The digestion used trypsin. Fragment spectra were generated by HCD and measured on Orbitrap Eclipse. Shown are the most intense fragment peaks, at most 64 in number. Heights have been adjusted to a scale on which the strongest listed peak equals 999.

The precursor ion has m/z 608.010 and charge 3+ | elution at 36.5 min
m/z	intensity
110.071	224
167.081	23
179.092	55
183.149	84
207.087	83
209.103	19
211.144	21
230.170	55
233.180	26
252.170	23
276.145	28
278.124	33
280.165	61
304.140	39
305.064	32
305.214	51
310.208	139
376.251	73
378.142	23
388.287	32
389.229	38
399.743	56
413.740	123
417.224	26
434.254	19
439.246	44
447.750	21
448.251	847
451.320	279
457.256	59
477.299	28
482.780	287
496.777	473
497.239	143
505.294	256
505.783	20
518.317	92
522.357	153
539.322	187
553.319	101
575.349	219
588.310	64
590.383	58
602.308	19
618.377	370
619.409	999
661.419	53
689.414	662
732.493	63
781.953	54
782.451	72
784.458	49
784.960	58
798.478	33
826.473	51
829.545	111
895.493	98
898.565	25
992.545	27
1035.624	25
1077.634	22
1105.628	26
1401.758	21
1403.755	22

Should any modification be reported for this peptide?
Yes. The peptide carries the following: a TMTpro tag on the N-terminus, phosphorylation on S6 and a TMTpro tag on K11.

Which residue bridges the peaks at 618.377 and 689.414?
The step is 71.037; alanine (A) has residue mass 71.037 and matches it.

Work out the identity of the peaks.
451.320 -> y1 | 522.357 -> y2 | 619.409 -> y3 | 310.208 -> y3^2+ | 732.493 -> y4 | 829.545 -> y5 | 376.251 -> b1 | 505.294 -> b2 | 618.377 -> b3 | 689.414 -> b4 | 826.473 -> b5 | 413.740 -> b5^2+ | 497.239 -> b6^2+ | 602.308 -> b8^2+ | 898.565 -> y6-H3PO4 | 1035.624 -> y7-H3PO4 | 518.317 -> y7-H3PO4^2+ | 895.493 -> b6-H3PO4 | 448.251 -> b6-H3PO4^2+ | 992.545 -> b7-H3PO4 | 496.777 -> b7-H3PO4^2+ | 1105.628 -> b8-H3PO4 | 553.319 -> b8-H3PO4^2+ | 477.299 -> a2 | 590.383 -> a3 | 661.419 -> a4 | 798.478 -> a5 | 575.349 -> precursor-H3PO4^3+ | 183.149 -> int. PL-CO | 209.103 -> int. AH | 211.144 -> int. PL | 305.064 -> int. HS[Phospho] | 378.142 -> int. S[Phospho]PL | 110.071 -> immonium H | 305.214 -> cleaved tag

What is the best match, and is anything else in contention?
[TMTpro]-AELAHS[Phospho]PLPAK[TMTpro]
Certainty: secure

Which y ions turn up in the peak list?
y1, y2, y3, y4 and y5.